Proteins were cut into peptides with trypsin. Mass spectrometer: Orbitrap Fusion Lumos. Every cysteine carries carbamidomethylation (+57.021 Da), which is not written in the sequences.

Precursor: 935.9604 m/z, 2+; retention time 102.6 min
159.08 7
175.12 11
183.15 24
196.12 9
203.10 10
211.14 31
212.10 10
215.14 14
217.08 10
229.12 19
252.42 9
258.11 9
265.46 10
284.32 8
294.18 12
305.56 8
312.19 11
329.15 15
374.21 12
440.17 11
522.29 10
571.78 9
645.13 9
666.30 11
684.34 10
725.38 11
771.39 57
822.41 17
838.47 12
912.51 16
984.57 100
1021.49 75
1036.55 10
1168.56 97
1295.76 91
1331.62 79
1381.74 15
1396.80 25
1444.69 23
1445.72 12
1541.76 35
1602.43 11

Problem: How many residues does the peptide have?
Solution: 15 residues in total.

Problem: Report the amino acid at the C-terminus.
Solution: R = arginine.

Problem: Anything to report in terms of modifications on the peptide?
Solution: No.

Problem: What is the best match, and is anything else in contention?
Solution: LDTPLYFSYSHLVCR - very strong, 99%

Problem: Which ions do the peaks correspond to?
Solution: 1168.56 is y9, 1331.62 is y10, 1021.49 is y8, 771.39 is y6, 1541.76 is y12, 211.14 is PL internal, 183.15 is PL-CO internal, 1444.69 is y11, 229.12 is b2, 374.21 is PLY internal, 294.18 is TPL-H2O internal, 666.30 is y10²⁺, 175.12 is y1, 312.19 is TPL internal, 522.29 is b5-H2O

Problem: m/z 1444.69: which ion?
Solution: m/z 1444.69 is y11: the last 11 residues (LYFSYSHLVCR), charge 1+.

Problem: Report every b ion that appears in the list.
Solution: b2.